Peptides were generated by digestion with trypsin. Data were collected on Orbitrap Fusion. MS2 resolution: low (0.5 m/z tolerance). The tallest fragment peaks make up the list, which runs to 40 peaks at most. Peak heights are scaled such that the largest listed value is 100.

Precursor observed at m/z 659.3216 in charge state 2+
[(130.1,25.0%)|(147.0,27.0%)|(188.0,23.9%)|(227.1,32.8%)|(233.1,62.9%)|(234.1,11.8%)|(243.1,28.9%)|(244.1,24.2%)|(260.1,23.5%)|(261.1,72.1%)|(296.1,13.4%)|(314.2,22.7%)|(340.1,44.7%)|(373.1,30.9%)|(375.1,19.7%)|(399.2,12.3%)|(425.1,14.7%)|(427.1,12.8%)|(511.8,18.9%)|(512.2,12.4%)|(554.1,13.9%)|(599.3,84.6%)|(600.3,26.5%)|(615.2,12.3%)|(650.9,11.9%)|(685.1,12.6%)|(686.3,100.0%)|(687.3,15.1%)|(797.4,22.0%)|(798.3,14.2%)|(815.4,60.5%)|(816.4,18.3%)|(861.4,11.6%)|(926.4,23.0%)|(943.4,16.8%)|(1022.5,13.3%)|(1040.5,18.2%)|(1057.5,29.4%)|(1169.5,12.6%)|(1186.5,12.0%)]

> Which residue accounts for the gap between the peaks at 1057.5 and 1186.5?
The distance between the peaks is 129.0, which fits the residue mass of glutamate (E), 129.0.

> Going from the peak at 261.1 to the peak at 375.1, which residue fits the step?
Spacing 114.0 -> asparagine (N), residue mass 114.0.

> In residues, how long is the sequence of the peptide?
It has 11 residues.

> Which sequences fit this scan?
MENQESPEIIK 0.99

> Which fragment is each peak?
130.1: y1-NH3, 147.0: y1, 233.1: a2, 243.1: b2-H2O or y2-NH3, 260.1: y2, 261.1: b2, 373.1: y3, 375.1: b3, 599.3: y5, 600.3: y5 13C, 615.2: b5-NH3, 686.3: y6, 687.3: y6 13C, 797.4: y7-H2O, 798.3: y7-H2O 13C, 815.4: y7, 816.4: y7 13C, 926.4: y8-NH3, 943.4: y8, 1040.5: y9-NH3 or b9-H2O, 1057.5: y9, 1169.5: y10-NH3, 1186.5: y10